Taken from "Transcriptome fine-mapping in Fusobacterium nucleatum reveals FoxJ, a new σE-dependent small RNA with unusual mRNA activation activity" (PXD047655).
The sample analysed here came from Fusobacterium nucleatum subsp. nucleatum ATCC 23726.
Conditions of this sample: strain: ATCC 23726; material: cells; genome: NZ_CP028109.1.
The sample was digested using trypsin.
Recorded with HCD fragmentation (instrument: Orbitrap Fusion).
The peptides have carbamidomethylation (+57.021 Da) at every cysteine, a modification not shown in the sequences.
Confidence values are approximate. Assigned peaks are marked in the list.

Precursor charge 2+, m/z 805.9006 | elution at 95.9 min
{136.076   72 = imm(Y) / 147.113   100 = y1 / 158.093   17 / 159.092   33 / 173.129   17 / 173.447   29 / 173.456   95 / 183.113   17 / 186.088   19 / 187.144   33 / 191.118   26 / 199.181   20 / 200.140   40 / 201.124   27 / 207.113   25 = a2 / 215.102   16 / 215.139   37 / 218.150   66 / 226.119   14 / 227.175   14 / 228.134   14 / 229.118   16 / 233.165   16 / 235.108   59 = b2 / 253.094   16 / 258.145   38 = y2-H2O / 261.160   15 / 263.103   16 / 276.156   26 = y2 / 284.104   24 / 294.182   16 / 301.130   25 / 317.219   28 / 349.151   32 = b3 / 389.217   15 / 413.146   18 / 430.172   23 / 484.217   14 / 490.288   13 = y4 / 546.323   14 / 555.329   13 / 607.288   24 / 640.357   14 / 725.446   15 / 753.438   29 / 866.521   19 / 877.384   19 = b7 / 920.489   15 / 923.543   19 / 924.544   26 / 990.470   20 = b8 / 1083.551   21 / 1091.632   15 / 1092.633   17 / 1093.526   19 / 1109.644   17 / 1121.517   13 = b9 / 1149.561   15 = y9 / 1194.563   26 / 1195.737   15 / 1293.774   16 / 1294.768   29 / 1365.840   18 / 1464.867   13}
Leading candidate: YANIHDYIMTLEK
Chance of being right: 99%
Mods: none; From protein: ABC transporter, ATP-binding protein (HMPREF0397_0955, D5RCM0); Organism: Fusobacterium nucleatum; Observed mass: 1609.787 Da